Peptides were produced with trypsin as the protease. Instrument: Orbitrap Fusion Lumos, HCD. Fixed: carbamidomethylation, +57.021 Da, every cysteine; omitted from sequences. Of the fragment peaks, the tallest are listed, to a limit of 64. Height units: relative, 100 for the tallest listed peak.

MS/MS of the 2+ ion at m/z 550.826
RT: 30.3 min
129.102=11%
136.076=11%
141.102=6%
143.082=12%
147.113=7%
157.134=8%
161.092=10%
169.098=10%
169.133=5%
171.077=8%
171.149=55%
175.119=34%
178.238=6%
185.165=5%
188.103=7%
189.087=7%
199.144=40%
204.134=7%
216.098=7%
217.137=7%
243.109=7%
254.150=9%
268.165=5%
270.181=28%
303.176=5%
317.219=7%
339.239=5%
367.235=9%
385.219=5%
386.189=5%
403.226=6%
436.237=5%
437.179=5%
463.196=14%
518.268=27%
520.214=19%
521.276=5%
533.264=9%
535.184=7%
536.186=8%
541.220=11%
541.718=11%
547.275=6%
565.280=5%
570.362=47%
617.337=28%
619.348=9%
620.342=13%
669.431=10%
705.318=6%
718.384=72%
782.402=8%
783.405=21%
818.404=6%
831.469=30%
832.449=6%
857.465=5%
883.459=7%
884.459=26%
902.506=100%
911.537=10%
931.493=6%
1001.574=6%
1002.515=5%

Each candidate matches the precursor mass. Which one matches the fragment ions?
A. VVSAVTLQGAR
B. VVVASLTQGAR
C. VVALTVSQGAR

The answer is VVALTVSQGAR, option C. b and y ions with a match: 5 for A, 5 for B and 10 for C.

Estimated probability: 0.99
Fragment assignments:
171.149: a2
175.119: y1
188.103: internal SQ-CO
199.144: b2
216.098: internal SQ
270.181: b3
303.176: y3
518.268: y5
617.337: y6
718.384: y7
831.469: y8
902.506: y9
1001.574: y10